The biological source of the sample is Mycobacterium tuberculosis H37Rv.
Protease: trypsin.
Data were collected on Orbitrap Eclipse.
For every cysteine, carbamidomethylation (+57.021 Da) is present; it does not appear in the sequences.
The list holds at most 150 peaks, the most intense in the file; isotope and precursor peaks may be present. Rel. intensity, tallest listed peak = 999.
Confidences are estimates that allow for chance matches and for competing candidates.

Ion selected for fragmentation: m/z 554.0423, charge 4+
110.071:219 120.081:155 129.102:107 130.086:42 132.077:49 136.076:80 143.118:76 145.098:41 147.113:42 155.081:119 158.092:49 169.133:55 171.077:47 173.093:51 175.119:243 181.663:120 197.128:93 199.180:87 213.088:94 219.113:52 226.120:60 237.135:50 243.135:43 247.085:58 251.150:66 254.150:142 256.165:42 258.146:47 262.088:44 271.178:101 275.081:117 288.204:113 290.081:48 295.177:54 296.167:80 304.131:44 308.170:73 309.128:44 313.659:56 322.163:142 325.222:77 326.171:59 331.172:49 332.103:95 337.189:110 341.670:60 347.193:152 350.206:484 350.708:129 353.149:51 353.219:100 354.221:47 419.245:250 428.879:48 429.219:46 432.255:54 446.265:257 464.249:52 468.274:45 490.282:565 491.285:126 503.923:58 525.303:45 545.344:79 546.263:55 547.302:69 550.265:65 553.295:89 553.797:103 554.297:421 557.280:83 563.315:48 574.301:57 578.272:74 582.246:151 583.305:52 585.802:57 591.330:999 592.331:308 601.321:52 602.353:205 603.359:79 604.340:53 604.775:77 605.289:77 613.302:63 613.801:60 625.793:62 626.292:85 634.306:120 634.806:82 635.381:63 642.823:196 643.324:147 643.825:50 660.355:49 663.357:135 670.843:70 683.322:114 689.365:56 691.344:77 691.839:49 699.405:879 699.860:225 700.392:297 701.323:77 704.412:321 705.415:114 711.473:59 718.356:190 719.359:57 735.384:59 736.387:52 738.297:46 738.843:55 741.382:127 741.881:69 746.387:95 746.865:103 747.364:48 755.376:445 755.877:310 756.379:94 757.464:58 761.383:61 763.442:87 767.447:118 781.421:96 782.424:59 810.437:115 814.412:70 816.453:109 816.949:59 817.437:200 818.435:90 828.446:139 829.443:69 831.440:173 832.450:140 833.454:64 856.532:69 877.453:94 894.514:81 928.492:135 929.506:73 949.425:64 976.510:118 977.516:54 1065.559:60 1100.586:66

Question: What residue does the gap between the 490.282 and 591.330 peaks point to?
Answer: The gap equals 101.048 and corresponds to threonine (T), which has a residue mass of 101.048.

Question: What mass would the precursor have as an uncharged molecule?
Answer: M = (m/z − 1.00728) × 4 = 2212.140 Da.

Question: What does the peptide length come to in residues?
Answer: It has 21 residues.

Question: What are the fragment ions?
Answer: 175.12 (y1 +R), 288.20 (y2 +L), 419.25 (y3 +M), 490.28 (y4 +A), 591.33 (y5 +T), 296.17 (y5++), 704.41 (y6 +I), 1100.59 (y11), 816.45 (y16++), 275.08 (b2 +NC), 332.10 (b3 +G), 582.25 (b5 +IH), 976.51 (b9), 557.28 (b10++ +H), 585.80 (b11++ +G), 642.82 (b13++ +GG), 428.88 (b13+++), 691.34 (b14++ +P), 755.38 (b15++ +Q), 503.92 (b15+++), 158.09 (y1-NH3), 271.18 (y2-NH3), 237.14 (y4-NH3++), 574.30 (y5-NH3), 660.36 (y13-NH3++), 634.31 (b13-NH3++), 746.87 (b15-NH3++), 247.09 (a2), 304.13 (TAM internal), 308.17 (GIH internal), 110.07 (imm(H)), 491.29 (y4 isotope), 592.33 (y5 isotope), 634.81 (b13-NH3++ isotope), 643.32 (b13++ isotope), 643.83 (b13++ 2nd isotope), 691.84 (b14++ isotope), 705.42 (y6 isotope), 747.36 (b15-NH3++ isotope), 755.88 (b15++ isotope), 756.38 (b15++ 2nd isotope), 816.95 (y16++ isotope), 977.52 (b9 isotope)

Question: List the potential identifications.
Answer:
* NCGIHPVVVHGGGPQITAMLR [99%]

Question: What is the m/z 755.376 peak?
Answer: At m/z 755.376 the ion is b15++, which denotes the first 15 residues (NCGIHPVVVHGGGPQ), charge 2+.

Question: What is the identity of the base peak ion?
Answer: That peak, m/z 591.330, is y5: the last 5 residues (TAMLR), charge 1+.

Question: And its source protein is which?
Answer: Acetylglutamate kinase (argB, P9WQ01), residues 58 to 78.